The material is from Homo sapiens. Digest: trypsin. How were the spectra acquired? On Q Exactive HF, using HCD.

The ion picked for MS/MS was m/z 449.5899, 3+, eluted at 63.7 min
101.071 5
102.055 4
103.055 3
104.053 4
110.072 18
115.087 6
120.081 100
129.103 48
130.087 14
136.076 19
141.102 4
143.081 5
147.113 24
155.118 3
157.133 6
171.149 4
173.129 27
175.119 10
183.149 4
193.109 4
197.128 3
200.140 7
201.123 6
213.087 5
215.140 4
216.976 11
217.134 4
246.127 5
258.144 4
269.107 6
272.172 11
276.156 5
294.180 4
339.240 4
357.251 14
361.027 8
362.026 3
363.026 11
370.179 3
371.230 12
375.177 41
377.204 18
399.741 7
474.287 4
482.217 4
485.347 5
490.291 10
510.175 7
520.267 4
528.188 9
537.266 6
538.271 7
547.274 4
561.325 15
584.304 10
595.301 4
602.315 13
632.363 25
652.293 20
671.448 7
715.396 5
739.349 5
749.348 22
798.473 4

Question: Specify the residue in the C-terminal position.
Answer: Lysine (K).

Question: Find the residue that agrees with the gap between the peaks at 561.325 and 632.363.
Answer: Between the peaks lies a gap of 71.038, matching alanine (A), for which the residue mass is 71.037.

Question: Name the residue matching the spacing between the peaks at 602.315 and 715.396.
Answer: Here the gap is 113.081, a match for leucine or isoleucine (L/I) with its residue mass of 113.084.

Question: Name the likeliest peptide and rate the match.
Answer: LKSDGTIAAITEK
Chance of being right: 0.99

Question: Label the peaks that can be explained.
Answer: {"102.055": "immonium E", "129.103": "y1-H2O", "130.087": "y1-NH3", "147.113": "y1", "258.144": "y2-H2O", "276.156": "y2", "377.204": "y3", "490.291": "y4", "561.325": "y5", "584.304": "b6-H2O", "602.315": "b6", "632.363": "y6", "715.396": "b7"}
Probable co-eluting peptide: HMDGSFSVKPLK (3+, m/z 449.24): b2 269.107, y3 357.251, y4 485.347, b5 528.188, y6 671.448